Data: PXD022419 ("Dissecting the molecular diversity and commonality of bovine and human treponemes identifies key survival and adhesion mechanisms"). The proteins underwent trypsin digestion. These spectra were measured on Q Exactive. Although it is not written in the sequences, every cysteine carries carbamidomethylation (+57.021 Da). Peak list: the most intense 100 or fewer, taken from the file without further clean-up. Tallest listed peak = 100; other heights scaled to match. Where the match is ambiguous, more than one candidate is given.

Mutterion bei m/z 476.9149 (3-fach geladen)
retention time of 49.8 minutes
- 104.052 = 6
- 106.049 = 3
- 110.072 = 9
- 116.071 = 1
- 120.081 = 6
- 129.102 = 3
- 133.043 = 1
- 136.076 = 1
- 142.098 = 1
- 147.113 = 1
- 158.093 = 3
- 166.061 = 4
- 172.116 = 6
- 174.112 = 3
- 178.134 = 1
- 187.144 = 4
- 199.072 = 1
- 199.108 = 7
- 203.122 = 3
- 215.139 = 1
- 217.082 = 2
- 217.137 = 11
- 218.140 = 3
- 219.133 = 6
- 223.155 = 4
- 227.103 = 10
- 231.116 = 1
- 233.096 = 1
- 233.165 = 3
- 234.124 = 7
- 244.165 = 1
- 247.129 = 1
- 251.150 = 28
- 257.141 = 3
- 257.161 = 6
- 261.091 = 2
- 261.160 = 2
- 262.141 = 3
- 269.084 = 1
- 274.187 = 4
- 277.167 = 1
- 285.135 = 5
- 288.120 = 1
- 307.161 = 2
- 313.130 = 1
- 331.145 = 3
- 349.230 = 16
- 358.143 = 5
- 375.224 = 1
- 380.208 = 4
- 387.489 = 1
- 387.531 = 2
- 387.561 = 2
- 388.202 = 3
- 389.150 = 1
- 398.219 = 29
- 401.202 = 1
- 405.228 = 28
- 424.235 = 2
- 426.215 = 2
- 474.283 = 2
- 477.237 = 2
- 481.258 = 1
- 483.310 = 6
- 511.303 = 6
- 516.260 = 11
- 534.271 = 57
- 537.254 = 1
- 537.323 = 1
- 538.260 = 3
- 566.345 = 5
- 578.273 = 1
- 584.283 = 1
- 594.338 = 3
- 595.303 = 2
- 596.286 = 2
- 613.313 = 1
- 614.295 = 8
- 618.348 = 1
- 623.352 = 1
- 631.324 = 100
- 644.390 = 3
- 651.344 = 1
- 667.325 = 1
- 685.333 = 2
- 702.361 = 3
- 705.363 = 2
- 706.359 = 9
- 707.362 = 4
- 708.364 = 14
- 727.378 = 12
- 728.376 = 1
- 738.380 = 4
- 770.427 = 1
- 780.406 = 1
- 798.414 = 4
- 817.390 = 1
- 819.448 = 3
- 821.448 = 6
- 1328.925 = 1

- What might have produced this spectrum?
  LHFLTDAPEMVR, 0.99

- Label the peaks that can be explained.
  274.19,y2 +VR
405.23,y3 +M
534.27,y4 +E
631.32,y5 +P
702.36,y6 +A
817.39,y7 +D
516.26,y9^2 +LT
251.15,b2 +LH
398.22,b3 +F
511.30,b4 +L
727.38,b6 +TD
798.41,b7 +A
158.09,y1-NH3
257.16,y2-NH3
388.20,y3-NH3
613.31,y5-H2O
614.30,y5-NH3
307.16,y5-H2O^2
685.33,y6-NH3
380.21,b3-H2O
594.34,b5-H2O
780.41,b7-H2O
223.16,a2
483.31,a4
187.14,LT-CO internal
199.07,TD-H2O internal
199.11,PE-CO internal
203.12,MV-CO internal
215.14,LT internal
217.08,TD internal
227.10,PE internal
231.12,MV internal
233.10,EM-CO internal
233.17,FL-CO internal
257.14,HF-CO internal
261.09,EM internal
261.16,FL internal
285.14,HF internal
288.12,TDA internal
358.14,PEM internal
401.20,LTDA internal
477.24,FLTD internal
104.05,imm M
110.07,imm H
120.08,imm F
728.38,b6 13C